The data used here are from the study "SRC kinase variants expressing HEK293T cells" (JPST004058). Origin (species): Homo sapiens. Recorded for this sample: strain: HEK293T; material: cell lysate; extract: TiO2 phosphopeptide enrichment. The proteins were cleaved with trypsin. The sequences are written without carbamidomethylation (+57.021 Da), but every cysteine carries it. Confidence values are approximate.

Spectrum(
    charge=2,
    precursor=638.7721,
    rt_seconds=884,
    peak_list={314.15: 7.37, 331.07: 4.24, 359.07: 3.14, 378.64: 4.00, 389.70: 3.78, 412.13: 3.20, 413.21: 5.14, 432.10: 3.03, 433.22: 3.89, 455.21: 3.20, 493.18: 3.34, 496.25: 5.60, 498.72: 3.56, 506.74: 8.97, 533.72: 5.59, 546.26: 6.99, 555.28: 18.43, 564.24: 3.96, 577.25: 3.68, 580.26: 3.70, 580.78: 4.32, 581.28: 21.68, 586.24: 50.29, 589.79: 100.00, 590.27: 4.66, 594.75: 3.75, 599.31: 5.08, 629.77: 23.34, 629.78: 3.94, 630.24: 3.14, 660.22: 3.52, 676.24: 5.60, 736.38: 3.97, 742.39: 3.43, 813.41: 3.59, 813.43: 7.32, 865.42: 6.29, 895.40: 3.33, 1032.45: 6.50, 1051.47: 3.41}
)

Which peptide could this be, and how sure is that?
S(+79.97)PFEHSVEHK
Chance of being right: 99%

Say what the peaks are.
| m/z | ion |
|---|---|
| 413.21 | y3 |
| 599.31 | y5 |
| 736.38 | y6 |
| 865.42 | y7 |
| 433.22 | y7^2 |
| 506.74 | y8^2 |
| 555.28 | y9^2 |
| 412.13 | b3 |
| 546.26 | y9-H2O^2 |
| 314.15 | b3-H3PO4 |
| 580.26 | b5-H3PO4 |
| 660.22 | b5-H2O |
| 895.40 | b8-H3PO4 |
| 1032.45 | b9-H3PO4 |
| 589.79 | precursor-H3PO4^2 |
| 629.77 | precursor-H2O^2 |

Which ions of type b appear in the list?
b3.

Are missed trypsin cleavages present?
None were missed.